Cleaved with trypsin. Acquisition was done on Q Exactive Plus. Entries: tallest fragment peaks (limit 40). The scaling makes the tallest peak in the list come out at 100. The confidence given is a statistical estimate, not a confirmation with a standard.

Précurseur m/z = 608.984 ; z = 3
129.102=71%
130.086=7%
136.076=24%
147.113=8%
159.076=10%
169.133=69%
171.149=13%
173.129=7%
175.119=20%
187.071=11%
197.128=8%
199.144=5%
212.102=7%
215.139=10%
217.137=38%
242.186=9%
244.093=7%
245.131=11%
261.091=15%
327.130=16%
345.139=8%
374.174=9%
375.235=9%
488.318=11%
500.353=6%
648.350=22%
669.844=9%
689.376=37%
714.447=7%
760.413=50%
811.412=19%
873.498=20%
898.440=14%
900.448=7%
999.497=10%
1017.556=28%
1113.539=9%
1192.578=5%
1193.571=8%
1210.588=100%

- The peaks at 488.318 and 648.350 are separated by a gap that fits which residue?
  The residue matching the gap of 160.032 is cysteine (C) with carbamidomethylation, residue mass 160.031.

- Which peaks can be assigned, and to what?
  y_1 175.119, y_3 375.235, y_4 488.318, y_5 648.350, y_6 811.412, y_7 898.440, y_8 999.497, y_9 1113.539, y_10 1210.588, y_11++ 669.844, b_2 245.131, b_3 374.174, y_10-H2O 1192.578, y_10-NH3 1193.571, a_2 217.137, int LT-H2O 197.128, int PN 212.102, int LT 215.139, int LK 242.186, int ME 261.091, Imm-Y 136.076

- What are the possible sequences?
  LMELKPNTSYC(cam)LTVR, probability 99%

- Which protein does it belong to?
  Fibronectin type III domain containing 8 (FNDC8, A0AC11C2K9), residues 242 to 256; it is shared, with other genes numbering 1.

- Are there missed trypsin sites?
  No.